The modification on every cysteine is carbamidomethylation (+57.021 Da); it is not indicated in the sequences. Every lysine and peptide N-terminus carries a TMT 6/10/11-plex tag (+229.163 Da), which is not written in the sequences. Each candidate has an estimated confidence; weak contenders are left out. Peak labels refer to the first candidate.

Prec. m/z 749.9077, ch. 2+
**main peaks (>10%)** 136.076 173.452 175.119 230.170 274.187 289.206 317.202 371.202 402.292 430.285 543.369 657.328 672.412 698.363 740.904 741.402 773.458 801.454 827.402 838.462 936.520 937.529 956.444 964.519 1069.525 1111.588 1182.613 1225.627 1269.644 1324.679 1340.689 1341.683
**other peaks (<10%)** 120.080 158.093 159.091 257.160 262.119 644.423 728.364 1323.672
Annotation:
* 175.119 = y1+ +R
* 274.187 = y2+ +V
* 698.363 = y5+ +YFN
* 827.402 = y6+ +E
* 956.444 = y7+ +E
* 1069.525 = y8+ +L
* 1182.613 = y9+ +L
* 317.202 = b1+ +S
* 430.285 = b2+ +L
* 543.369 = b3+ +L
* 672.412 = b4+ +E
* 801.454 = b5+ +E
* 964.519 = b6+ +Y
* 1111.588 = b7+ +F
* 1225.627 = b8+ +N
* 158.093 = y1-NH3+
* 257.160 = y2-NH3+
* 371.202 = y3-NH3+
* 289.206 = a1+
* 402.292 = a2+
* 773.458 = a5+
* 936.520 = a6+
* 740.904 = prec-H2O++
* 262.119 = int FN
* 120.080 = immonium F
* 136.076 = immonium Y
* 230.170 = tag ion
* 741.402 = prec-H2O++ iso1
* 937.529 = a6+ iso1
Candidate: SLLEEYFNVR
Confidence: 0.99
Alternative assignments: n/a
Modified residues: only the fixed ones; Mass error: -1.5 ppm; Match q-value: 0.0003; Order not fixed by the main ion series: none

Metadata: Origin (species): Arabidopsis thaliana. Liquid nitrogen grinding, urea lysis, TCA precipitation, trypsin digestion, TMT 6-plex labelling, high pH RP-HPLC into 18 fractions, nanoLC-MS/MS on Q Exactive with EASY-nLC 1000. Experimental condition: material: seedling. The digest was prepared with trypsin. Setup: Q Exactive, HCD.